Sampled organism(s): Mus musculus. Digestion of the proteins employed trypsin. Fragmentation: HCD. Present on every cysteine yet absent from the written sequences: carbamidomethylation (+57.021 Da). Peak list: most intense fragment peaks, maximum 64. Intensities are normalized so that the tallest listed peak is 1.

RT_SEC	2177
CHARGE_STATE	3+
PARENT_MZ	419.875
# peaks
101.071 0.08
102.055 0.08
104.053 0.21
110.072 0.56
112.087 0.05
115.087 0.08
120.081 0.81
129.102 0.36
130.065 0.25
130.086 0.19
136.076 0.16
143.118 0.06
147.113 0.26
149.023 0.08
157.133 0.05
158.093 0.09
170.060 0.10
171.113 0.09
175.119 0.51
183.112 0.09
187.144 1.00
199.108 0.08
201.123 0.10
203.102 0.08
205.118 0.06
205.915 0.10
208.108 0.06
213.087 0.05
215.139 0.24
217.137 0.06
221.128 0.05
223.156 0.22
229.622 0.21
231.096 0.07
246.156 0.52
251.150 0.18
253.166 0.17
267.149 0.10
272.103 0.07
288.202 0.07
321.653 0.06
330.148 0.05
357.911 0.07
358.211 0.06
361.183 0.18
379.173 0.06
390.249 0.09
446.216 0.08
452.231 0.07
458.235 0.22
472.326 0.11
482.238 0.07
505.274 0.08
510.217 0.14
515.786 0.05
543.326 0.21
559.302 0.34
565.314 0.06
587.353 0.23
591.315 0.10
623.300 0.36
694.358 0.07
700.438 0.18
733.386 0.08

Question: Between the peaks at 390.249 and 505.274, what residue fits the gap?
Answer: Between the peaks lies a gap of 115.025, matching aspartate (D), for which the residue mass is 115.027.

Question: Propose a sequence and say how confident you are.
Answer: FFTEEVDSRK (prob. 99%)

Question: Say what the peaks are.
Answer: 102.055 [immonium E], 112.087 [immonium R-NH3], 120.081 [immonium F], 129.102 [y1-H2O], 130.086 [y1-NH3], 147.113 [y1], 267.149 [a2], 390.249 [y3], 482.238 [y8++], 505.274 [y4], 733.386 [y6]